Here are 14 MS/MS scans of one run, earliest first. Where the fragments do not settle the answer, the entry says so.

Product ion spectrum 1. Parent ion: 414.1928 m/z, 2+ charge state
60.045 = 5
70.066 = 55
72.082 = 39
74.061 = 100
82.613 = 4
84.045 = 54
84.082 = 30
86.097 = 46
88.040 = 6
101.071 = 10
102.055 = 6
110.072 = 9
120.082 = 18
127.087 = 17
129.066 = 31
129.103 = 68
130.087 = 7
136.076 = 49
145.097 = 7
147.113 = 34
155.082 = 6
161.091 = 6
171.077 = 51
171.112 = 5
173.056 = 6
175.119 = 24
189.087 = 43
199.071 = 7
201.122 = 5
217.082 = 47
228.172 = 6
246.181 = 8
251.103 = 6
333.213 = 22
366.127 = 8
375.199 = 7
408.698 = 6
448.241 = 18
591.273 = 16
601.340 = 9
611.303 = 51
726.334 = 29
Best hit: no confident match

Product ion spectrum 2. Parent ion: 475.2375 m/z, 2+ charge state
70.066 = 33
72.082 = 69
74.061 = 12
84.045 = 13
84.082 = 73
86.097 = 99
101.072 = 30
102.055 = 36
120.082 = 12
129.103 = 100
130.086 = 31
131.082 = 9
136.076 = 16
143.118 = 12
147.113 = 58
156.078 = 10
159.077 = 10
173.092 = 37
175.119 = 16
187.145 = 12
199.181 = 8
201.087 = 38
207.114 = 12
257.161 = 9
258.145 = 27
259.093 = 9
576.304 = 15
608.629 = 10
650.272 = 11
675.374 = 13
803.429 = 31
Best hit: no reliable match

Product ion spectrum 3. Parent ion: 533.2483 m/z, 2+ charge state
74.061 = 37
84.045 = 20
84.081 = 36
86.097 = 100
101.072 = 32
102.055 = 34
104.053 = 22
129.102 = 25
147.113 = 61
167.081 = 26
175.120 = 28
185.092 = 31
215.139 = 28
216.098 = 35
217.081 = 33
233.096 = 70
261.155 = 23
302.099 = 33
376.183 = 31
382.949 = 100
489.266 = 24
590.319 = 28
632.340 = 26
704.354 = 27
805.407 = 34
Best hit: EMTNTIDGGK
How sure: near certain, 99%
PTMs: none; Precursor error: +1.1 ppm; Matched intensity: 67%; Backbone bonds with an ion: 7 of 9
Identified fragments:
74.061 = 37 = imm(T)
84.045 = 20 = imm(E-H2O)
84.081 = 36 = imm(K-NH3)
86.097 = 100 = imm(L/I)
101.072 = 32 = unknown
102.055 = 34 = a1
104.053 = 22 = imm(M)
129.102 = 25 = y1-H2O
147.113 = 61 = y1
167.081 = 26 = unknown
175.120 = 28 = unknown
185.092 = 31 = unknown
215.139 = 28 = internal TI
216.098 = 35 = internal TN
217.081 = 33 = unknown
233.096 = 70 = a2
261.155 = 23 = y3
302.099 = 33 = unknown
376.183 = 31 = y4
382.949 = 100 = unknown
489.266 = 24 = y5
590.319 = 28 = y6
632.340 = 26 = unknown
704.354 = 27 = y7
805.407 = 34 = y8

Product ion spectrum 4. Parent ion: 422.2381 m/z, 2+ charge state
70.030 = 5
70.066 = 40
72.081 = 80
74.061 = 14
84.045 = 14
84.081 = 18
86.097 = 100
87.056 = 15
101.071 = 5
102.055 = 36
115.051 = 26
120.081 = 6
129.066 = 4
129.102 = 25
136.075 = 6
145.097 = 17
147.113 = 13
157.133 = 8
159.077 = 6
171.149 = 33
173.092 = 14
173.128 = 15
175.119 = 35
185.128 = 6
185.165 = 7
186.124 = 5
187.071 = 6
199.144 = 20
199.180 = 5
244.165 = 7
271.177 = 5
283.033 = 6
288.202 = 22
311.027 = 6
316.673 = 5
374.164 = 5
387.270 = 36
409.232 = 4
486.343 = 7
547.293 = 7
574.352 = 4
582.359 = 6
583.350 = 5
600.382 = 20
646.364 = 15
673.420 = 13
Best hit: GGENVVIR
How sure: very likely, 95%
PTMs: none; Precursor error: +0.7 ppm; Matched intensity: 62%; Backbone bonds with an ion: 6 of 7; Protein match: Peptidase A1 domain-containing protein (THAPSDRAFT_41632, B8C7E4); Position in protein: 78-85
Identified fragments:
70.030 = 5 = unknown
70.066 = 40 = unknown
72.081 = 80 = imm(V)
74.061 = 14 = unknown
84.045 = 14 = imm(E-H2O)
84.081 = 18 = unknown
86.097 = 100 = imm(L/I)
87.056 = 15 = a2
101.071 = 5 = unknown
102.055 = 36 = imm(E)
115.051 = 26 = b2
120.081 = 6 = unknown
129.066 = 4 = unknown
129.102 = 25 = unknown
136.075 = 6 = unknown
145.097 = 17 = unknown
147.113 = 13 = unknown
157.133 = 8 = unknown
159.077 = 6 = internal GE-CO
171.149 = 33 = internal VV-CO
173.092 = 14 = unknown
173.128 = 15 = unknown
175.119 = 35 = y1
185.128 = 6 = unknown
185.165 = 7 = unknown
186.124 = 5 = unknown
187.071 = 6 = internal GE
199.144 = 20 = internal VV
199.180 = 5 = unknown
244.165 = 7 = unknown
271.177 = 5 = y2-NH3
283.033 = 6 = unknown
288.202 = 22 = y2
311.027 = 6 = unknown
316.673 = 5 = unknown
374.164 = 5 = unknown
387.270 = 36 = y3
409.232 = 4 = unknown
486.343 = 7 = y4
547.293 = 7 = unknown
574.352 = 4 = unknown
582.359 = 6 = unknown
583.350 = 5 = y5-NH3
600.382 = 20 = y5
646.364 = 15 = unknown
673.420 = 13 = unknown

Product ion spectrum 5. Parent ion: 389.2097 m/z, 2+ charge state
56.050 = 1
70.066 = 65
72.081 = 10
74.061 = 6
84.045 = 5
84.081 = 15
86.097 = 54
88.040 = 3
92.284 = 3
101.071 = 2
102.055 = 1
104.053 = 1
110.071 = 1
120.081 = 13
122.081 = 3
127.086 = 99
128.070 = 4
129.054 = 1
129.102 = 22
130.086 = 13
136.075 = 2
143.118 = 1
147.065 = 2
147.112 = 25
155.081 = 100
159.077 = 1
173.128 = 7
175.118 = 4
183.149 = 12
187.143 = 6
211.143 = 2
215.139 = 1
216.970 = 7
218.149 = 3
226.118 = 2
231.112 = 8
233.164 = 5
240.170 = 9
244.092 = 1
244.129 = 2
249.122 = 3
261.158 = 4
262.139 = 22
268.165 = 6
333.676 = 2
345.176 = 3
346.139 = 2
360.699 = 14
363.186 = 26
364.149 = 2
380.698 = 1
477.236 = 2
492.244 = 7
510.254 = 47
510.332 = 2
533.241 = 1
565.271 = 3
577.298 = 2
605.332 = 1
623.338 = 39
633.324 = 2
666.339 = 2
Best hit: none found

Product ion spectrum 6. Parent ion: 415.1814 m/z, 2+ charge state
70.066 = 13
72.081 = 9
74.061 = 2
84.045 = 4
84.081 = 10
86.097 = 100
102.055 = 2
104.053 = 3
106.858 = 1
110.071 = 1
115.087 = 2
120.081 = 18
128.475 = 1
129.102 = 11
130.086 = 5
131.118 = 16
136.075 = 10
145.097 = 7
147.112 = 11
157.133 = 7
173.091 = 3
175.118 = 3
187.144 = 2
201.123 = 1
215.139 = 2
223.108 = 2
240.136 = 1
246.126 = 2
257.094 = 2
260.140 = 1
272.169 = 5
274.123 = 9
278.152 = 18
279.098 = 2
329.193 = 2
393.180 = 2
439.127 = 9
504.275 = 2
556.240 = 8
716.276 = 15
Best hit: none found

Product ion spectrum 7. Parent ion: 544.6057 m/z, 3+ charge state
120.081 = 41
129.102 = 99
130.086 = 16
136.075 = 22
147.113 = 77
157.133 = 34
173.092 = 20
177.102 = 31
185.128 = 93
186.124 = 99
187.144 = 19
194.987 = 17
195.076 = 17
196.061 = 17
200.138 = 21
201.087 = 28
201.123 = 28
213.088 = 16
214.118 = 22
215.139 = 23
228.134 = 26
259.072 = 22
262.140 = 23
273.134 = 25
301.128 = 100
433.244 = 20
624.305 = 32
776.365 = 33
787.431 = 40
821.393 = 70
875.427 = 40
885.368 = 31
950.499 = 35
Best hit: unidentified

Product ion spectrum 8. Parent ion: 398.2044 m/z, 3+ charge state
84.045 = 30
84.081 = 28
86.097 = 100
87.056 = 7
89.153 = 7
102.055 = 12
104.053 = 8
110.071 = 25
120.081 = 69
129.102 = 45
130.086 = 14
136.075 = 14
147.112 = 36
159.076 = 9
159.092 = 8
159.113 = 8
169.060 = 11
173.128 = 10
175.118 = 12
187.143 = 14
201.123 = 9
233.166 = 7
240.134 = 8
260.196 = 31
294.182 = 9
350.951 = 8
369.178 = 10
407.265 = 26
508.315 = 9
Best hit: not identified

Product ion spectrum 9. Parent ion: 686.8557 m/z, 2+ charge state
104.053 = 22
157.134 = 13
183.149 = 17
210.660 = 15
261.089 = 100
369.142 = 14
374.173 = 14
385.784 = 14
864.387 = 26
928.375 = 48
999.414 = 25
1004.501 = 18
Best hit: not identified

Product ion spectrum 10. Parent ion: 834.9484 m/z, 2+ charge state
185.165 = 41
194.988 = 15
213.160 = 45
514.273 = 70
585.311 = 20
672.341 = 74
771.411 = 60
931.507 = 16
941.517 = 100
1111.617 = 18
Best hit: IVQRRENTPGGQGTR
How sure: toss-up, 60%
Identified fragments:
185.165 = 41 = a2
194.988 = 15 = unknown
213.160 = 45 = b2
514.273 = 70 = unknown
585.311 = 20 = unknown
672.341 = 74 = y7
771.411 = 60 = unknown
931.507 = 16 = unknown
941.517 = 100 = unknown
1111.617 = 18 = unknown

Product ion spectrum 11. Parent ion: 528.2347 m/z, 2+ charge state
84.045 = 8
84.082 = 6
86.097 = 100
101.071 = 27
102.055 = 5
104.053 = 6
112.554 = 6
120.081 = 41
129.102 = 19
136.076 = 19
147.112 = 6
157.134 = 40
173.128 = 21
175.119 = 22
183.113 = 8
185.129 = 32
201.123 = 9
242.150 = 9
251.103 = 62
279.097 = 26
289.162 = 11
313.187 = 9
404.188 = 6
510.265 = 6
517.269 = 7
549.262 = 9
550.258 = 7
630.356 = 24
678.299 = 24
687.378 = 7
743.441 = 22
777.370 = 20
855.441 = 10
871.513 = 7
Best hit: DYVEGMWR
How sure: likely, 80%
Identified fragments:
84.045 = 8 = imm(E-H2O)
84.082 = 6 = unknown
86.097 = 100 = unknown
101.071 = 27 = unknown
102.055 = 5 = imm(E)
104.053 = 6 = imm(M)
112.554 = 6 = unknown
120.081 = 41 = unknown
129.102 = 19 = unknown
136.076 = 19 = imm(Y)
147.112 = 6 = unknown
157.134 = 40 = unknown
173.128 = 21 = unknown
175.119 = 22 = y1
183.113 = 8 = unknown
185.129 = 32 = unknown
201.123 = 9 = unknown
242.150 = 9 = unknown
251.103 = 62 = a2
279.097 = 26 = b2
289.162 = 11 = unknown
313.187 = 9 = unknown
404.188 = 6 = unknown
510.265 = 6 = unknown
517.269 = 7 = unknown
549.262 = 9 = y4
550.258 = 7 = unknown
630.356 = 24 = unknown
678.299 = 24 = y5
687.378 = 7 = unknown
743.441 = 22 = unknown
777.370 = 20 = y6
855.441 = 10 = unknown
871.513 = 7 = unknown
Probable co-eluting peptide: ALQIILDNR (2+), giving b2 (185.129), y2 (289.162), b3 (313.187), y3 (404.188), y4 (517.269), y5 (630.356), y6 (743.441)

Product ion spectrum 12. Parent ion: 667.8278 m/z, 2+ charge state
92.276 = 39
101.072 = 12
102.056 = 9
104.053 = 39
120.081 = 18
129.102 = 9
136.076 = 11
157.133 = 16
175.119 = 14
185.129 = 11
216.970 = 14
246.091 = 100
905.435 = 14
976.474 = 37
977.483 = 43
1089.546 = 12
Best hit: MNIADEEILMR
How sure: very likely, 90%
PTMs: none; Precursor error: +3.0 ppm; Matched intensity: 74%; Backbone bonds with an ion: 4 of 10; Protein match: assimilatory sulfite reductase (ferredoxin) (THAPSDRAFT_270365, B8BZI8); Position in protein: 574-584
Identified fragments:
92.276 = 39 = unknown
101.072 = 12 = unknown
102.056 = 9 = imm(E)
104.053 = 39 = imm(M)
120.081 = 18 = unknown
129.102 = 9 = unknown
136.076 = 11 = unknown
157.133 = 16 = internal IA-CO
175.119 = 14 = y1
185.129 = 11 = internal IA
216.970 = 14 = unknown
246.091 = 100 = b2
905.435 = 14 = y7
976.474 = 37 = y8
977.483 = 43 = y8 13C
1089.546 = 12 = y9

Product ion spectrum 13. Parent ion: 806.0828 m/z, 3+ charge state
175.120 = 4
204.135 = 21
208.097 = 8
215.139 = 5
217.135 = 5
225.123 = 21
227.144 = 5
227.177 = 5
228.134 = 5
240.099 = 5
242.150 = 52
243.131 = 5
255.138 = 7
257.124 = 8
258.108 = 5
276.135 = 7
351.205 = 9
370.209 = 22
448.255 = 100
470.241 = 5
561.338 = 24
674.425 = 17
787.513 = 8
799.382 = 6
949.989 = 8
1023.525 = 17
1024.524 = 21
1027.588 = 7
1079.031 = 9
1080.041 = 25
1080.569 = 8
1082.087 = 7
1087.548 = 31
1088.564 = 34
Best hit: no peptide assigned

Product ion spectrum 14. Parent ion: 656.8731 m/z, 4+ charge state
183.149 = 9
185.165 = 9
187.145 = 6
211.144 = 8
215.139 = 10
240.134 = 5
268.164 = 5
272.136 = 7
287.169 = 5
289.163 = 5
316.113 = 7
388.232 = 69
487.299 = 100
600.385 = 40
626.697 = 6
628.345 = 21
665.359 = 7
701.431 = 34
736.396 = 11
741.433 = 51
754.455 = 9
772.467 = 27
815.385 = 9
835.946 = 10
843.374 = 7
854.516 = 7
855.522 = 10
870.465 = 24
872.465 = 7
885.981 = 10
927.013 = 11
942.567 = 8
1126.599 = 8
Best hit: not identified

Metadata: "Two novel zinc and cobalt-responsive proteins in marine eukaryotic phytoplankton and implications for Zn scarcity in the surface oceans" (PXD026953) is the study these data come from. Sample conditions: organism: Thalassiosira pseudonana; strain: CCMP1335; material: whole cells; treatment: zinc added (no cobalt); time: log phase; medium: EDTA-buffered trace metal seawater medium. The protease here was trypsin. What were the spectra measured on? Q Exactive.